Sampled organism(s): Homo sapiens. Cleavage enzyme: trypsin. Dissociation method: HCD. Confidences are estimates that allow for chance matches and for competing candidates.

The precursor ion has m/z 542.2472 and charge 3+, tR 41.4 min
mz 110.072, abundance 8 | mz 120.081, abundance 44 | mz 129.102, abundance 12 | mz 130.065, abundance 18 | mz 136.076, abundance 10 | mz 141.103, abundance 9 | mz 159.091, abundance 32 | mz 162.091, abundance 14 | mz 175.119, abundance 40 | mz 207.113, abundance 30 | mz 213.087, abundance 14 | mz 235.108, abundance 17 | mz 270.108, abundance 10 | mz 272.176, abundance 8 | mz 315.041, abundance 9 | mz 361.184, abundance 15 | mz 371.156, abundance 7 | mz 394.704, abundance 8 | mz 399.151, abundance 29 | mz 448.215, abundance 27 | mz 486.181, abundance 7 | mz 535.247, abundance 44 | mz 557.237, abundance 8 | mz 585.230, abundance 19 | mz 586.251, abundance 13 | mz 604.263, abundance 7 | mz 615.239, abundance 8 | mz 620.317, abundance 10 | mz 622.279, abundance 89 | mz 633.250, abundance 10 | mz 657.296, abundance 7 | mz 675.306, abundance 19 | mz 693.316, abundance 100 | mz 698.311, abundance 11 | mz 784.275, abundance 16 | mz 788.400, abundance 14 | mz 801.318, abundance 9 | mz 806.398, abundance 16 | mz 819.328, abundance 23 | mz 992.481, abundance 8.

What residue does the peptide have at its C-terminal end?
Arginine, written R.

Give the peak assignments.
ion	m/z
immonium F	120.081
immonium W	159.091
y1	175.119
a2	207.113
internal PN(+0.98)	213.087
b2	235.108
internal PN(+0.98)G	270.108
y3	361.184
internal PN(+0.98)GE	399.151
y4	448.215
y5	535.247
internal PN(+0.98)GEW	585.230
y6-H2O	604.263
b6-H2O	615.239
y6	622.279
b6	633.250
y7-H2O	675.306
y7	693.316
internal PN(+0.98)GEWL	698.311
b7-H2O	801.318
y8	806.398
b7	819.328
y9	992.481

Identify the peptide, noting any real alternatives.
FSPN(+0.98)GEWLASSSADR
Confidence in the match: 99%
Other possibilities: none close

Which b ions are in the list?
b2, b6 and b7.